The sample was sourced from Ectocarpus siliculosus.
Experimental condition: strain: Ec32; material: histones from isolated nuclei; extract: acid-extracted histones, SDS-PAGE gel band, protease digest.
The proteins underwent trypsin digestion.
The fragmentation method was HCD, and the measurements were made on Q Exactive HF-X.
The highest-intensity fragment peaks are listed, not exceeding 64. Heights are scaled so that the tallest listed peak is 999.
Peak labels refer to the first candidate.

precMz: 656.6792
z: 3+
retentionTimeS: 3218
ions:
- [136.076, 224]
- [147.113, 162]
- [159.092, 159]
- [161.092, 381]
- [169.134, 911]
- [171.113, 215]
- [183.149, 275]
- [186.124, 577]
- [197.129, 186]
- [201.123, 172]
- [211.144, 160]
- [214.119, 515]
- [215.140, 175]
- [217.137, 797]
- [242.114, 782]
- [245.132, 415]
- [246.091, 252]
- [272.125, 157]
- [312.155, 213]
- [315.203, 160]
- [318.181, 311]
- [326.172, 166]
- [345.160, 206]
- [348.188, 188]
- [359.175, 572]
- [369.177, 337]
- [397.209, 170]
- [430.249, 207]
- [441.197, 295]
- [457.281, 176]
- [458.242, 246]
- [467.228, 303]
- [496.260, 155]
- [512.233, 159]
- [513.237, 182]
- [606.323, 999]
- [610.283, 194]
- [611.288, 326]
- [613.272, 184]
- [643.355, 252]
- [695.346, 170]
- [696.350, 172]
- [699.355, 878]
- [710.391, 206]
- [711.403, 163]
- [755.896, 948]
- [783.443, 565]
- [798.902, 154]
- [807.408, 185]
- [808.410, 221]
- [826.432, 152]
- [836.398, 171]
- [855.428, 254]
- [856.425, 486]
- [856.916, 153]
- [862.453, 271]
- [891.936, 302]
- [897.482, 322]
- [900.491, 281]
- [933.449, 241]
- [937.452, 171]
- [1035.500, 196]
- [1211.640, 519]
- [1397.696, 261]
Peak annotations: y(1) +K (147.113); y(3) +NS (348.188); y(8) (900.491); y(11) +PVD (1211.640); y(11)^2 (606.323); y(13) +GE (1397.696); y(13)^2 (699.355); y(14)^2 +I (755.896); y(16)^2 +NV (862.453); b(2) +IM (245.132); b(3) +N (359.175); b(4) +V (458.242); a(2) (217.137); a(4) (430.249); int(PVD) (312.155); int(EPV) (326.172); int(MNV) (345.160); int(IGEP) (397.209); int(EPVD) (441.197)
Candidate: IMNVIGEPVDERGPINSK
Match confidence: probable
Modifications: none
Molecular formula: C84H142N24O28S
Calculated monoisotopic mass: 1967.0146 Da
Precursor mass error: +0.6 ppm
Intensity explained: 39%
Bonds covered: 8 of 17
From protein: ATP synthase subunit beta (Esi_0327_0021, D7FXG1)
Residues: 121-138
Species: Ectocarpus siliculosus
Residues whose order the peaks leave open: I1-M2, G6-E7, P8-D10, E11-I15, N16-S17